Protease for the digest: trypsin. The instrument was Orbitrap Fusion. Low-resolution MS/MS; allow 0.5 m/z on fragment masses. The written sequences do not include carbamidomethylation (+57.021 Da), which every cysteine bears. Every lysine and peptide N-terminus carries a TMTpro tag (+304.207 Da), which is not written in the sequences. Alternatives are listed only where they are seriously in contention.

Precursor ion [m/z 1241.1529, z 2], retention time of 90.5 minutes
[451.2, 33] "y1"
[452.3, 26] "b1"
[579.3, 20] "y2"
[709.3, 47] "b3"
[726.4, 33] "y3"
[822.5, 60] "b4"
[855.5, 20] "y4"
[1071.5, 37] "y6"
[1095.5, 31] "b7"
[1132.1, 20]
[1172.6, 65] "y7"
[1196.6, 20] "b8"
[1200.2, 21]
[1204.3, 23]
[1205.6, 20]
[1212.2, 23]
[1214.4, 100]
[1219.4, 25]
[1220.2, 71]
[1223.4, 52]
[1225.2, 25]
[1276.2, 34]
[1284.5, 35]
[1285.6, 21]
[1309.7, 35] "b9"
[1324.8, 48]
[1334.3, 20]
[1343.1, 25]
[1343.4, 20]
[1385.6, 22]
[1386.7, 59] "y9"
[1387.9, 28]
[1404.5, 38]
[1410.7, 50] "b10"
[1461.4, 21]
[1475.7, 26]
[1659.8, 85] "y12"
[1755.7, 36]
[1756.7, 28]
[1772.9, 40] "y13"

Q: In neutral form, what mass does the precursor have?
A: It comes to 2480.291 Da, via (m/z − 1.00728) × 2.

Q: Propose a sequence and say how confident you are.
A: FQELGSETLTSEEFQK (prob. 0.99)

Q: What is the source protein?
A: acid phosphatase (ACP3, F7FVP6), residues 164 to 179 (shared; other genes: 2).

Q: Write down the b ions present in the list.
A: b1, b3, b4, b7, b8, b9 and b10.